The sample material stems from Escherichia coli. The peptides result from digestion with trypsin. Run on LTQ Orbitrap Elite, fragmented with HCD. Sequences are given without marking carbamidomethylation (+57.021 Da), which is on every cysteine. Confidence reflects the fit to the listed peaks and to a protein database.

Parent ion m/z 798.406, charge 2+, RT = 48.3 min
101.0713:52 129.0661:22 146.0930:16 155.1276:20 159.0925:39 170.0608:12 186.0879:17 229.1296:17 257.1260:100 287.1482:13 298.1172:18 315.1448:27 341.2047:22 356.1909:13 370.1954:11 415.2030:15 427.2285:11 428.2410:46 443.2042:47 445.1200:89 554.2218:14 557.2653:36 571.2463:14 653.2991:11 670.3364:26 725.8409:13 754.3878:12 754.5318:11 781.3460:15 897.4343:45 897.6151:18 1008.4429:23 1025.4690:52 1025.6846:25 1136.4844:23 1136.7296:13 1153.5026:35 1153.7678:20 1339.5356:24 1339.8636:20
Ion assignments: a2 (101.0713); b2 (129.0661); y1 (155.1276); imm(W) (159.0925); int GQ (186.0879); a3 (229.1296); b3 (257.1260); int QW-28 (287.1482); int QW (315.1448); y2 (341.2047); int QQV (356.1909); a4 (415.2030); y3 (428.2410); b4 (443.2042); b5-17 (554.2218); y4 (557.2653); b5 (571.2463); y10^2+ (670.3364); y12-17^2+ (754.3878); b7-17 (781.3460)
ID: AGQWQQVQLESWK(+8.01)
Probability: 99%
PTMs: a heavy SILAC label on K13; Protein: Ribosome maturation factor RimM (rimM, P0A7X8); Location: 52-64; Protein's organism: Escherichia coli; Observed mass: 1594.797 Da; Residues whose order the peaks leave open: A1-G2, Q6-L9